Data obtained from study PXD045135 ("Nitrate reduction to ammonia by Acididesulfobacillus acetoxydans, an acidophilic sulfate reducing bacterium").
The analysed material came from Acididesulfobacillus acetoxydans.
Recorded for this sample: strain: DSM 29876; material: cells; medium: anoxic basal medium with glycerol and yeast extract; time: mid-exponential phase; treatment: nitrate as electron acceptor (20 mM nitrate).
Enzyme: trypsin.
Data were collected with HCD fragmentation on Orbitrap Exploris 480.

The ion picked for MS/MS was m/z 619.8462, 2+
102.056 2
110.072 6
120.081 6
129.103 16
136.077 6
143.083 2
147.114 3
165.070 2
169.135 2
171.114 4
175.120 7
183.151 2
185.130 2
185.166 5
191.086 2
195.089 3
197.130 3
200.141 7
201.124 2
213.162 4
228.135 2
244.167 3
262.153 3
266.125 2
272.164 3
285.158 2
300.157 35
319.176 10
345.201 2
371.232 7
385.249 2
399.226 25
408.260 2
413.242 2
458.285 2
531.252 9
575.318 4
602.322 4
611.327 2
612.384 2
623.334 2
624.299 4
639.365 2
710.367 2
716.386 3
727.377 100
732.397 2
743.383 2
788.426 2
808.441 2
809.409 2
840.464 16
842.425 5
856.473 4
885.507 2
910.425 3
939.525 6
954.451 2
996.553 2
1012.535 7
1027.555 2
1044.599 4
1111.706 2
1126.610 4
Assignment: ADIVIPVPDSGR (99%)
Modified residues: none
Molecular formula: C54H91N15O18
Monoisotopic mass: 1237.6667 Da
Error: +9.0 ppm
Share of listed intensity explained: 61%
Bond coverage: 6 of 11
Protein match: Amidophosphoribosyltransferase (purF, A0A8S0X4Q0)
Protein positions: 284-295
Stretches of unproven order: A1-I3, P6-V7, P8-D9, S10-G11
Fragment matches: 169.135 internal PV-28, 175.120 y_1, 185.166 internal IV-28, 197.130 internal PV, 213.162 internal IV, 272.164 a_3, 300.157 b_3, 319.176 y_3, 371.232 a_4, 399.226 b_4, 531.252 y_5, 575.318 y_11-18^2+, 611.327 precursor-17^2+, 727.377 y_7, 840.464 y_8, 939.525 y_9